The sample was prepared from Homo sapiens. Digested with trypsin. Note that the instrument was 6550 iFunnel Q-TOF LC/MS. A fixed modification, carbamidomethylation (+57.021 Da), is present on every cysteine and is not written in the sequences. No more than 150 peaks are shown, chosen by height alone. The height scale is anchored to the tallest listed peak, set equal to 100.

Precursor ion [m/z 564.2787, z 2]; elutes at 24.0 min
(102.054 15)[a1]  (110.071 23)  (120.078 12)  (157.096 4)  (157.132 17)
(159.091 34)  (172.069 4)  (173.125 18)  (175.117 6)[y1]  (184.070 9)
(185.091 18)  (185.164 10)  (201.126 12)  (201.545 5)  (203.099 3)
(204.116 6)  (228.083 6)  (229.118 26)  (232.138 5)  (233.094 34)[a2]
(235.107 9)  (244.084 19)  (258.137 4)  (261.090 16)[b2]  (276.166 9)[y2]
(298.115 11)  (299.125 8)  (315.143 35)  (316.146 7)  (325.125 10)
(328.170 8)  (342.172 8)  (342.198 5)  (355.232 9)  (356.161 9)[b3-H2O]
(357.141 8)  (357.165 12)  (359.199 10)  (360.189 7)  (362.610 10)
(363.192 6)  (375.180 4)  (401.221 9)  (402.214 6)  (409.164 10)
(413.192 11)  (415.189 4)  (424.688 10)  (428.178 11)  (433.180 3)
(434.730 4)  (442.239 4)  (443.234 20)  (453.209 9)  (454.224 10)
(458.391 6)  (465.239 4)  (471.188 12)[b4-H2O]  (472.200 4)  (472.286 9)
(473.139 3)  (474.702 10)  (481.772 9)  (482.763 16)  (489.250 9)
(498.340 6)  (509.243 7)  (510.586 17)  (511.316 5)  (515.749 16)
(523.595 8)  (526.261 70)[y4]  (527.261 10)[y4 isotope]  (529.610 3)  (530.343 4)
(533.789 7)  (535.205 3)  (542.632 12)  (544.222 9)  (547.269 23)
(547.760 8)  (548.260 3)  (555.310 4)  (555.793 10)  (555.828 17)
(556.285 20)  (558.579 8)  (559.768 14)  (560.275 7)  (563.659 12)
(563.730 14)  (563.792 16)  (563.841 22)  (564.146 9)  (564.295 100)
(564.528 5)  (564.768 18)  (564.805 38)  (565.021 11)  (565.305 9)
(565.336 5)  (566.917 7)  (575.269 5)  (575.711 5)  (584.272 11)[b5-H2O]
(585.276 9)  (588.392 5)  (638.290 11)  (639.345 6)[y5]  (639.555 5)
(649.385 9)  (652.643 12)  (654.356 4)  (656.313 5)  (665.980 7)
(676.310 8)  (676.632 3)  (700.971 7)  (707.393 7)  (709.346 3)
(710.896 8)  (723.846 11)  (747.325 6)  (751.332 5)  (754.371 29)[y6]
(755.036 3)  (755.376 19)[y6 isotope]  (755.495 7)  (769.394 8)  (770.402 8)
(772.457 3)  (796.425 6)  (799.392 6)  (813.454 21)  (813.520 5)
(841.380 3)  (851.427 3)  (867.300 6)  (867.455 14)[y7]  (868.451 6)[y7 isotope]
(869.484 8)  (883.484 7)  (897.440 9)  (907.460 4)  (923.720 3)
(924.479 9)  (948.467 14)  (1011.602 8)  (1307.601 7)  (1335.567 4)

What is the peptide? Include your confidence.
EMIDIYSTR
Probability correct: 90%
Likely interfering peptide: WQNNLLPSR [z=2] - 315.143: b2; 472.286: y4; 656.313: b5; 769.394: b6; 813.454: y7